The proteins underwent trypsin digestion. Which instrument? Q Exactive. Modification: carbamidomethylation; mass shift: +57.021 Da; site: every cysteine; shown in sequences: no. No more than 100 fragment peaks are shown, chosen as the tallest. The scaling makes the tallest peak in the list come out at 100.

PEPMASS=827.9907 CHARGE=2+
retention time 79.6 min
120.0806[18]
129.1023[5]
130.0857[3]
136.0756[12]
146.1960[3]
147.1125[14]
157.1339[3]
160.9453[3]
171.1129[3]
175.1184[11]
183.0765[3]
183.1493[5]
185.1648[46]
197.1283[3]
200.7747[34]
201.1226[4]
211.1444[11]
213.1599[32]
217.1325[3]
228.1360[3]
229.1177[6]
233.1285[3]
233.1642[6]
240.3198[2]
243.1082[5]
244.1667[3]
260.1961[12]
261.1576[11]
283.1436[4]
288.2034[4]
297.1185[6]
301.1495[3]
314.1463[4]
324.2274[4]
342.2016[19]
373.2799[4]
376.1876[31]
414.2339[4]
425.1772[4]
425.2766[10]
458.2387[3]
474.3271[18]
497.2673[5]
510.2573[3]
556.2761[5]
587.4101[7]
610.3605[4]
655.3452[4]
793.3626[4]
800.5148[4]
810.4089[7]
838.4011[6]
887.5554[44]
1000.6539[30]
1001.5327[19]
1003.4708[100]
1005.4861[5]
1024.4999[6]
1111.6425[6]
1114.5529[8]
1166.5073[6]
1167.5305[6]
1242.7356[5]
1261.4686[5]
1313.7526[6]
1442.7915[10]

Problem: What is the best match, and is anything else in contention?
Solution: {"IVEANQLSNVITILK": "secure, 99%"}

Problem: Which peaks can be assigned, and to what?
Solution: 147.11 y1, 260.20 y2, 373.28 y3, 474.33 y4, 587.41 y5, 800.51 y7, 887.56 y8, 1242.74 y11, 213.16 b2, 342.20 b3, 655.35 b6, 129.10 y1-H2O, 130.09 y1-NH3, 510.26 b5-NH3, 185.16 a2, 301.15 internal SNV, 314.15 internal ANQ, 414.23 internal LSNV